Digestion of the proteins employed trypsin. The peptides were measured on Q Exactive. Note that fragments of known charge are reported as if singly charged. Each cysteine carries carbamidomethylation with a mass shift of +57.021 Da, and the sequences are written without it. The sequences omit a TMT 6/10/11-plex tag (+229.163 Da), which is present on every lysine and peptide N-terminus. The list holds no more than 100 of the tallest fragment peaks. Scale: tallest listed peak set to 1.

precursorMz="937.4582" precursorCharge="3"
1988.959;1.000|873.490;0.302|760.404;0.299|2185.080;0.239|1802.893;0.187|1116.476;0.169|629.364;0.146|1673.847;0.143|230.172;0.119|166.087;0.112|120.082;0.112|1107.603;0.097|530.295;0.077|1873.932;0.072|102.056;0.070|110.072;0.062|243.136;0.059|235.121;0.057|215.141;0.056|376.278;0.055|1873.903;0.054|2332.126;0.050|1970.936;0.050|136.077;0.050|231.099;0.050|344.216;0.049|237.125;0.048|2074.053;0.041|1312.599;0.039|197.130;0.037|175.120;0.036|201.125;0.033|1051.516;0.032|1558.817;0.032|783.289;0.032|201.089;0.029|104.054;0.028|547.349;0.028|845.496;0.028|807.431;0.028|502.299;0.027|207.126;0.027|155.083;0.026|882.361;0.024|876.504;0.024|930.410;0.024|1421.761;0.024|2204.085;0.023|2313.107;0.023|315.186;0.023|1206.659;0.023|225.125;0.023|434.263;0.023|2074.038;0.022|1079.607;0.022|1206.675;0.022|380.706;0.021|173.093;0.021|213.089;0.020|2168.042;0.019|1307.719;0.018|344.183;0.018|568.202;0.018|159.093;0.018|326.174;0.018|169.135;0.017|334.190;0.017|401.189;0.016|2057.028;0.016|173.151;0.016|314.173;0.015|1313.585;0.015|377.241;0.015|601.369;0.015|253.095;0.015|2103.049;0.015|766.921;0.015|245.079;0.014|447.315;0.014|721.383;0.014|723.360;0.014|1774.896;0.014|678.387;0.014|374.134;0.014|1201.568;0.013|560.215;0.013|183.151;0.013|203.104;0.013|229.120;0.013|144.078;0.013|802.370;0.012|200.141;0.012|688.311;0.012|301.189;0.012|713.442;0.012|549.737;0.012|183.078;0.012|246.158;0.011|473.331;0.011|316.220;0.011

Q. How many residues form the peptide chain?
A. A total of 22 residues.

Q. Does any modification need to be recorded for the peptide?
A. No, nothing to report.

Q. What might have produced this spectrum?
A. NWVMIPHVTNHDEADITELEAF - almost certain, 99%

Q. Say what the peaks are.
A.
m/z 102.056: imm E
m/z 104.054: imm M
m/z 110.072: imm H
m/z 120.082: imm F
m/z 159.093: imm W
m/z 166.087: y1
m/z 173.093: int EA-CO
m/z 183.078: int EA-H2O
m/z 197.130: int IT-H2O
m/z 201.089: int EA
m/z 201.125: int VT
m/z 203.104: int TE-CO
m/z 207.126: int PH-CO
m/z 213.089: int TE-H2O
m/z 215.141: int IT
m/z 225.125: int EL-H2O
m/z 229.120: int DI
m/z 230.172: intact tag
m/z 231.099: int TE
m/z 235.121: int PH
m/z 237.125: y2
m/z 243.136: int EL
m/z 245.079: int DE
m/z 253.095: int HD
m/z 314.173: int LEA
m/z 316.220: a1
m/z 326.174: int ITE-H2O
m/z 334.190: int PHV
m/z 344.183: int ITE
m/z 344.216: b1
m/z 502.299: a2
m/z 530.295: b2
m/z 601.369: a3
m/z 629.364: b3
m/z 760.404: b4
m/z 845.496: a5
m/z 873.490: b5
m/z 1051.516: b16(2+)
m/z 1079.607: a7
m/z 1107.603: b7
m/z 1307.719: b9
m/z 1421.761: b10
m/z 1558.817: b11
m/z 1673.847: b12
m/z 1774.896: a13
m/z 1802.893: b13
m/z 1873.932: b14
m/z 1970.936: b15-H2O
m/z 1988.959: b15
m/z 2185.080: b17-H2O
m/z 2332.126: b18

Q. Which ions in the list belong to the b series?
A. b1, b2, b3, b4, b5, b7, b9, b10, b11, b12, b13, b14, b15, b16 and b18.